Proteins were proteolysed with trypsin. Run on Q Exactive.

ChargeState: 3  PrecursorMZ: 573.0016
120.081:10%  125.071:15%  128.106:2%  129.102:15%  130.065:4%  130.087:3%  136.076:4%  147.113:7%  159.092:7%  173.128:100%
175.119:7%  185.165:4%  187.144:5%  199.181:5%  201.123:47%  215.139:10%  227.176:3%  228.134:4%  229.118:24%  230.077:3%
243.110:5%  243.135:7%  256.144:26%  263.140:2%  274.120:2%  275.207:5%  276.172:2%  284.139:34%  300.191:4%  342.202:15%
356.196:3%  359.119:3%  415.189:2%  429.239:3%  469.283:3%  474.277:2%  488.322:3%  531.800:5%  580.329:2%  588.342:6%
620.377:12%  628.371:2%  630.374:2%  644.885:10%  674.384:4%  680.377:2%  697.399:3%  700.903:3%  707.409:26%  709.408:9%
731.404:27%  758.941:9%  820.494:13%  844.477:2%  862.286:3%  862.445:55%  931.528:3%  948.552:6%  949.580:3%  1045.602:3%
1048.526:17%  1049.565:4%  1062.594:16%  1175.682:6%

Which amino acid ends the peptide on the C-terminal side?
Lysine, symbol K.

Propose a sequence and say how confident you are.
SLVELLNQISPTFKK (confidence 0.99)

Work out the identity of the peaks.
{"a_2": 173.128, "b_2": 201.123, "y_6": 707.409, "internal VE": 229.118, "y_9": 1062.594, "internal LVE": 342.202, "y_1-H2O": 129.102, "y_7": 820.494, "y_5": 620.377, "imm(F)": 120.081, "y_11^2": 644.885, "internal EL-CO": 215.139, "y_13^2": 758.941, "y_12^2": 709.408, "internal EL": 243.135, "y_1": 147.113, "y_10^2": 588.342, "y_10": 1175.682, "y_8": 948.552, "y_9^2": 531.800, "y_2": 275.207, "internal LL-CO": 199.181, "internal NQ": 243.110, "b_3": 300.191, "internal LN": 228.134, "internal LL": 227.176, "y_8-NH3": 931.528, "y_1-NH3": 130.087, "internal LNQ": 356.196, "b_4": 429.239, "internal FK": 276.172}

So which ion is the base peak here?
That's a_2 at m/z 173.128, in other words the first 2 residues (SL), charge 1+, minus CO.

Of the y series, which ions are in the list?
y1, y2, y5, y6, y7, y8, y9, y10, y11, y12 and y13.

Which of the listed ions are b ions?
b2, b3 and b4.

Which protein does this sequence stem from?
Clustered mitochondria protein homolog (CLUH, O75153, Homo sapiens), residues 281 to 295; it is shared, with other genes numbering 1.